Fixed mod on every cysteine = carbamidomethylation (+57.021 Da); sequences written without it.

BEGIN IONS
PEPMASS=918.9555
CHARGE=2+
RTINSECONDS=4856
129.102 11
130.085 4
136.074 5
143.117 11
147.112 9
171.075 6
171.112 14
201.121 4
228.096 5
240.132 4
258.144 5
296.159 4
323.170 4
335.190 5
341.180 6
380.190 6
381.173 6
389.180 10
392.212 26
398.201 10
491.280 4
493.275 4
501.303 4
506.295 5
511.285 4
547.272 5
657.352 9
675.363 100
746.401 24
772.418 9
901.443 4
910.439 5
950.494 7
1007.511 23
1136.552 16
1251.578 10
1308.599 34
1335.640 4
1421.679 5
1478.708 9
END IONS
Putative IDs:
#1 GLSTGLGDEGGFAPSVGSTK (secure)
PTMs: none
Molecular formula: C78H125N21O30
Monoisotopic mass: 1835.8901 Da
Precursor mass error: +3.4 ppm
Explained intensity: 82%
Precursor neutral mass: 1835.896 Da
Order not shown by the fragments: G1-L2, G11-F12, P14-S15, S18-T19
Assigned peaks: {"y1": 147.112, "y3": 335.190, "y4": 392.212, "y5": 491.280, "y7": 675.363, "y8": 746.401, "y10": 950.494, "y11": 1007.511, "y12": 1136.552, "y13": 1251.578, "y14": 1308.599, "y15": 1421.679, "y16": 1478.708, "b2": 171.112, "b3": 258.144, "y1-H2O": 129.102, "y1-NH3": 130.085, "y7-H2O": 657.352, "b3-H2O": 240.132, "b4-H2O": 341.180, "b5-H2O": 398.201, "b6-H2O": 511.285, "a2": 143.117, "prec-NH3++": 910.439, "internal-LS": 201.121}

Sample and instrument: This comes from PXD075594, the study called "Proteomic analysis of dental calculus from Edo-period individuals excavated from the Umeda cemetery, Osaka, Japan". Palaeoproteomic analysis of dental calculus from premodern commoners buried in an urban cemetery, used to identify dietary proteins and assess the accessibility of food items. Calculus from each individual was extracted separately, and EDTA and pellet fractions were analysed by LC-MS/MS alongside bone collagen stable isotope analysis. Sample conditions: organism: Homo sapiens; material: dental calculus (archaeological). Protease for the digest: trypsin. The spectra come from Q Exactive Plus, and fragmentation was by HCD.